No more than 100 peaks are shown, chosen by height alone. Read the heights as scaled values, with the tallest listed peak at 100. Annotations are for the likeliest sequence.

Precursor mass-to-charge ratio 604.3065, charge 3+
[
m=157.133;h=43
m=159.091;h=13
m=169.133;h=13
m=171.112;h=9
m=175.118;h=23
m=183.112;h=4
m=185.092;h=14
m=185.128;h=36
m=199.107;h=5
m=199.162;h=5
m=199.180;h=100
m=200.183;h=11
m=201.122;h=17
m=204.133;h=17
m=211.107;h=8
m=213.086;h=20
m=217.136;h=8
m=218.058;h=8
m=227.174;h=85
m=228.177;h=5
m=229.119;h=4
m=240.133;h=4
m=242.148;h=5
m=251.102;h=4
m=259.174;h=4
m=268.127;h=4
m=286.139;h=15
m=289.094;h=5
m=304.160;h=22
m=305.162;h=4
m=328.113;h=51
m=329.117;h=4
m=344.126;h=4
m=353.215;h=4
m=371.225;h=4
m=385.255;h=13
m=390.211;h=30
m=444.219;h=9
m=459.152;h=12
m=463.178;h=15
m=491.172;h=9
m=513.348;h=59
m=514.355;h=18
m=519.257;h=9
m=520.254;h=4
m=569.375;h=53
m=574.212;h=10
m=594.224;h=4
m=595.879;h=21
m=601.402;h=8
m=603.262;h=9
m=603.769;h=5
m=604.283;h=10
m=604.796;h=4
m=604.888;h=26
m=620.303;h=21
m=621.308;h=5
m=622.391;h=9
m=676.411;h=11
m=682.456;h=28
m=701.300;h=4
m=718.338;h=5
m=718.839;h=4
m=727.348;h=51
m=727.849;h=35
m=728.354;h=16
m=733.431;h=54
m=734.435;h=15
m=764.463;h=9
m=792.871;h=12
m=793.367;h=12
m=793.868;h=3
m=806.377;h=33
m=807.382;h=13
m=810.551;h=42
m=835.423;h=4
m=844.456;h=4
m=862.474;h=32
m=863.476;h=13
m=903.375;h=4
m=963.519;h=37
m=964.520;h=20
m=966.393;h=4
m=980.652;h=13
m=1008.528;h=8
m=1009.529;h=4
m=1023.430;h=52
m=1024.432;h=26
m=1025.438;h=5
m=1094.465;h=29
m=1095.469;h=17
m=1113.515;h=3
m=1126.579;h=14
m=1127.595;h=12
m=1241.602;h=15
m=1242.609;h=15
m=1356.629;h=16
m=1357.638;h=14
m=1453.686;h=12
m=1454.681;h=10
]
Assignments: 513.348 is y4 | 676.411 is y5 | 733.431 is y6 | 862.474 is y7 | 963.519 is y8 | 1126.579 is y9 | 1241.602 is y10 | 1356.629 is y11 | 1453.686 is y12 | 727.348 is y12 2+ | 792.871 is y13 2+ | 227.174 is b2 | 844.456 is y7-H2O | 718.338 is y12-H2O 2+ | 199.180 is a2 | 328.113 is internal-PDD | 344.126 is internal-MPD | 459.152 is internal-MPDD | 491.172 is internal-PDDY | 200.183 is a2 isotope | 228.177 is b2 isotope | 329.117 is internal-PDD isotope | 514.355 is y4 isotope | 718.839 is y12-H2O 2+ isotope | 727.849 is y12 2+ isotope | 728.354 is y12 2+ 2nd isotope | 734.435 is y6 isotope | 793.367 is y13 2+ isotope | 793.868 is y13 2+ 2nd isotope | 863.476 is y7 isotope | 964.520 is y8 isotope | 1242.609 is y10 isotope | 1357.638 is y11 isotope | 1454.681 is y12 isotope
Peptide: ILMPDDYTEGYPLRK - 99%
PTMs: none
Elemental formula: C82H127N19O25S
Monoisotopic mass: 1809.8971 Da
Precursor error: +0.3 ppm
Explained intensity: 47%
From protein: NADH-quinone oxidoreductase subunit C (nuoC, A0A0K2G6P8)
Protein positions: 130-144
Neutral mass: 1809.898 Da
Stretches of unproven order: P12-K15

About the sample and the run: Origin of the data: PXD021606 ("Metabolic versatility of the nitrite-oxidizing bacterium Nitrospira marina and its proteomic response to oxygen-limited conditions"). The sample was taken from Nitrospira marina Nb-295. Sample conditions: strain: Nb-295; material: cells. Digestion of the proteins employed trypsin. Mass spectrometer used: Q Exactive.